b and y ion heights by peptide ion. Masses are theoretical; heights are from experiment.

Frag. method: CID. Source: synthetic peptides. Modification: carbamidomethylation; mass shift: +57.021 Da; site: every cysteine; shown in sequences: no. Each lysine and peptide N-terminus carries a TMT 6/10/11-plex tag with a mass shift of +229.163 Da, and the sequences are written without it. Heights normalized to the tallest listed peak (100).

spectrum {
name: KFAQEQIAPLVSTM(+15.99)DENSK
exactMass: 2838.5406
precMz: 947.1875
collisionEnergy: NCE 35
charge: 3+
ProductMz, norm. int., label
1684.0198, 1, b11
1584.9514, 1, b10
1536.7777, 4, y12
1465.7406, 18, y11
1374.8146, 20, b8
1368.6879, 1, y10
1303.7775, 10, b7
1255.6038, 6, y9
1232.6433, 2, b18 2+
1190.6934, 6, b6
1189.1273, 3, b17 2+
1156.5353, 23, y8
1132.1058, 4, b16 2+
1069.5033, 8, y7
1067.5846, 5, b15 2+
1062.6348, 3, b5
1010.0711, 2, b14 2+
968.4556, 4, y6
933.5922, 1, b4
886.0295, 9, b12 2+
842.5135, 29, b11 2+
821.4202, 8, y5
805.5336, 2, b3
792.9793, 30, b10 2+
768.8925, 7, y12 2+
736.4373, 7, b9 2+
734.4965, 5, b2
733.3739, 21, y11 2+
706.3933, 6, y4
687.9109, 100, b8 2+
652.3923, 46, b7 2+
628.3055, 2, y9 2+
595.8503, 27, b6 2+
587.4281, 2, b1
578.7713, 2, y8 2+
577.3507, 5, y3
531.8210, 10, b5 2+
467.2997, 3, b4 2+
463.3078, 3, y2
376.2757, 3, y1
}

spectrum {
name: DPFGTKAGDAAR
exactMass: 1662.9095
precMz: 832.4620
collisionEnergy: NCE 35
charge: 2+
ProductMz, norm. int., label
1489.8051, 3, b11
1347.7308, 11, b9
1319.7269, 16, y11
1075.6057, 2, y9
745.4062, 3, b11 2+
709.8876, 2, b10 2+
674.3691, 5, b9 2+
660.3671, 100, y11 2+
616.8556, 1, b8 2+
560.2787, 1, y6
538.3065, 2, y9 2+
489.2416, 1, y5
345.1971, 9, b1
317.1932, 10, y3
}

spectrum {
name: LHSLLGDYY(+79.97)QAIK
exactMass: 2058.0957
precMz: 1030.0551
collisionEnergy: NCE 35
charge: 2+
ProductMz, norm. int., label
1716.8560, 16, y12
1683.8345, 37, b12
1579.7970, 19, y11
1570.7504, 10, b11
1499.7133, 9, b10
1492.7650, 18, y10
1379.6809, 33, y9
1371.6548, 9, b9
1266.5969, 69, y8
1209.5754, 14, y7
1128.6251, 13, b8
1094.5485, 84, y6
965.5618, 100, b7
931.4852, 20, y5
858.9316, 64, y12 2+
850.5348, 23, b6
842.4209, 8, b12 2+
793.5134, 67, b5
790.4022, 3, y11 2+
785.8788, 11, b11 2+
750.3603, 3, b10 2+
746.8862, 6, y10 2+
690.3441, 3, y9 2+
688.4555, 10, y4
686.3310, 3, b9 2+
680.4293, 39, b4
633.8021, 2, y8 2+
605.2913, 2, y7 2+
567.3452, 23, b3
564.8162, 1, b8 2+
560.3969, 15, y3
547.7779, 1, y6 2+
489.3598, 24, y2
480.3132, 26, b2
376.2757, 62, y1
343.2543, 17, b1
}

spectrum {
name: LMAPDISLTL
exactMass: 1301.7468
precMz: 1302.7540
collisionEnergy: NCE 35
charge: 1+
ProductMz, norm. int., label
1171.6594, 9, b9
1070.6117, 15, b8
960.5070, 2, y9
957.5276, 20, b7
870.4957, 24, b6
829.4666, 3, y8
758.4294, 100, y7
757.4116, 70, b5
642.3846, 1, b4
546.3497, 33, y5
545.3318, 47, b3
474.2948, 23, b2
}

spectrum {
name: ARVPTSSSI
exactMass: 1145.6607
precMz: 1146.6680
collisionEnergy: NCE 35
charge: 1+
ProductMz, norm. int., label
1015.5734, 100, b8
928.5413, 26, b7
846.4680, 21, y8
841.5093, 13, b6
754.4773, 13, b5
690.3668, 13, y7
653.4296, 1, b4
591.2985, 22, y6
556.3768, 44, b3
457.3084, 82, b2
}

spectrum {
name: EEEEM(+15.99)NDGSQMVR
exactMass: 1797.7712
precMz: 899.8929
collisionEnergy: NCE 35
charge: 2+
ProductMz, norm. int., label
1624.6669, 5, b12
1525.5984, 2, b11
1440.5730, 5, y12
1394.5579, 1, b10
1311.5304, 5, y11
1182.4878, 6, y10
1179.4673, 1, b8
1122.4458, 46, b7
1053.4452, 6, y9
1007.4189, 4, b6
906.4098, 2, y8
792.3669, 5, y7
746.3406, 20, b4
677.3399, 100, y6
620.3185, 1, y5
617.2980, 16, b3
533.2864, 2, y4
488.2554, 11, b2
405.2278, 1, y3
359.2128, 7, b1
}

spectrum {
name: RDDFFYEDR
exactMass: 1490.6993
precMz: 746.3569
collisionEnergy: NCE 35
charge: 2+
ProductMz, norm. int., label
1317.5948, 100, b8
1202.5680, 37, b7
1106.4425, 20, y8
1073.5254, 3, b6
991.4156, 40, y7
910.4620, 4, b5
876.3887, 75, y6
763.3936, 3, b4
729.3203, 20, y5
659.3011, 33, b8 2+
616.3252, 74, b3
601.7876, 4, b7 2+
582.2518, 4, y4
537.2663, 3, b6 2+
501.2982, 29, b2
419.1885, 1, y3
386.2713, 16, b1
291.6295, 1, y4 2+
290.1459, 22, y2
}

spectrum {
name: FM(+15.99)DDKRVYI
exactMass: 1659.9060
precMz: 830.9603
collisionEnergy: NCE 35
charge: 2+
ProductMz, norm. int., label
1284.6819, 2, y8
1137.6465, 2, y7
1111.5858, 1, b5
1022.6196, 40, y6
907.5927, 100, y5
765.4130, 14, b8 2+
754.3279, 61, b4
683.8813, 4, b7 2+
642.8446, 3, y8 2+
639.3010, 22, b3
634.3471, 6, b6 2+
569.3269, 3, y7 2+
556.2966, 1, b5 2+
550.3348, 2, y4
524.2740, 1, b2
511.8134, 10, y6 2+
454.3000, 17, y5 2+
377.2386, 4, b1
}

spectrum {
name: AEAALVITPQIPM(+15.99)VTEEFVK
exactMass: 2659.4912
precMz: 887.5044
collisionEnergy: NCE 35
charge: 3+
ProductMz, norm. int., label
1662.8975, 5, y12
1437.7860, 2, y10
1336.8037, 23, b11
1324.7020, 37, y9
1227.6493, 3, y8
1223.7197, 5, b10
1180.6528, 2, y19 2+
1116.1316, 1, y18 2+
1095.6611, 3, b9
1080.6139, 5, y7
1045.0945, 3, y16 2+
998.6083, 75, b8
988.5524, 5, y15 2+
981.5454, 12, y6
939.0182, 7, y14 2+
897.5607, 27, b7
880.4977, 2, y5
831.9523, 100, y12 2+
784.4766, 28, b6
783.4260, 7, y11 2+
751.4551, 10, y4
719.3967, 11, y10 2+
685.4082, 11, b5
662.8546, 42, y9 2+
622.4125, 9, y3
614.3282, 4, y8 2+
572.3242, 6, b4
540.8105, 2, y7 2+
501.2870, 3, b3
491.2764, 2, y6 2+
475.3441, 10, y2
440.7525, 1, y5 2+
430.2499, 2, b2
376.2757, 27, y1
311.7099, 1, y3 2+
301.2073, 2, b1
}

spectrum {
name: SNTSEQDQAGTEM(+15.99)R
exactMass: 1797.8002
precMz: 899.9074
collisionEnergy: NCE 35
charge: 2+
ProductMz, norm. int., label
1624.6958, 4, b13
1482.6125, 3, y13
1477.6604, 18, b12
1368.5696, 5, y12
1348.6178, 5, b11
1267.5220, 3, y11
1247.5702, 6, b10
1190.5487, 9, b9
1180.4899, 3, y10
1119.5116, 7, b8
1051.4473, 11, y9
991.4530, 100, b7
923.3887, 4, y8
876.4260, 11, b6
808.3618, 61, y7
748.3675, 15, b5
680.3032, 6, y6
619.3249, 4, b4
609.2661, 2, y5
552.2446, 1, y4
532.2928, 6, b3
431.2452, 3, b2
322.1544, 3, y2
317.2022, 2, b1
}

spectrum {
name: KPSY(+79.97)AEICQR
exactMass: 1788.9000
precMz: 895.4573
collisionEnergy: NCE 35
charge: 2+
ProductMz, norm. int., label
1615.7955, 5, b9
1487.7369, 2, b8
1327.7063, 11, b7
1214.6223, 17, b6
1203.4865, 100, y9
1106.4336, 11, y8
1085.5797, 3, b5
1019.4016, 3, y7
1014.5425, 2, b4
808.4014, 15, b9 2+
776.3719, 7, y6
771.5129, 3, b3
744.3721, 5, b8 2+
705.3348, 3, y5
684.4809, 1, b2
664.3568, 2, b7 2+
607.8148, 4, b6 2+
587.4281, 94, b1
576.2922, 19, y4
463.2082, 8, y3
303.1775, 1, y2
}